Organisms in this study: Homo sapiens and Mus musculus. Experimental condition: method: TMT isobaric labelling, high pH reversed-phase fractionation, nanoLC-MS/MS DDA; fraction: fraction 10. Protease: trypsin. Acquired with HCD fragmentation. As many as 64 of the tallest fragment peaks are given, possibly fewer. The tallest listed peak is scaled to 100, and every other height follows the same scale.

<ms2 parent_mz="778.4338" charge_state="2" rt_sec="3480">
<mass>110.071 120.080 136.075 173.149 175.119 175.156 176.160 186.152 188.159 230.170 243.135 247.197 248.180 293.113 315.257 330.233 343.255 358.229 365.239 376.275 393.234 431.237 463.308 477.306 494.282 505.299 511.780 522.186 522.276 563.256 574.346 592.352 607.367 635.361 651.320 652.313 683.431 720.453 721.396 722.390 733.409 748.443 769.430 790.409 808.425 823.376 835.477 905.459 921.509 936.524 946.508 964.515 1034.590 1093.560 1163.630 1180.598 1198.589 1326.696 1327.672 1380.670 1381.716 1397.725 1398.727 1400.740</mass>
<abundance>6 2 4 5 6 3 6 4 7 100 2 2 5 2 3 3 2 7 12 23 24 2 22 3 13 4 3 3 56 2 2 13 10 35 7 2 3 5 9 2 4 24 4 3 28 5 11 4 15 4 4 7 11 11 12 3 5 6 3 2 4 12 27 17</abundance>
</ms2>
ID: [TMT6plex]-YELLSEESK[TMT6plex]
Confidence: near certain, 99%
PTMs: a TMT 6/10/11-plex tag on the N-terminus and a TMT 6/10/11-plex tag on K9
Elemental formula: C64[13C]8H116N12[15N]2O23
Monoisotopic mass: 1554.8547 Da
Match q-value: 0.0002
Protein match: Bromodomain adjacent to zinc finger domain protein 1A (Baz1a, O88379)
Precursor neutral mass: 1554.853 Da
Order taken from the database: none
Peak annotations: y1 at 376.275, y2 at 463.308, y3 at 592.352, y4 at 721.396, y5 at 808.425, y6 at 921.509, y7 at 1034.590, y8 at 1163.630, b1 at 393.234, b2 at 522.276, b3 at 635.361, b4 at 748.443, b5 at 835.477, b6 at 964.515, b7 at 1093.560, b8 at 1180.598, y3-H2O at 574.346, y5-H2O at 790.409, b6-H2O at 946.508, a1 at 365.239, a2 at 494.282, a3 at 607.367, a4 at 720.453, a6 at 936.524, prec-H2O++ at 769.430, internal EL at 243.135, immonium Y at 136.075, cleaved tag at 230.170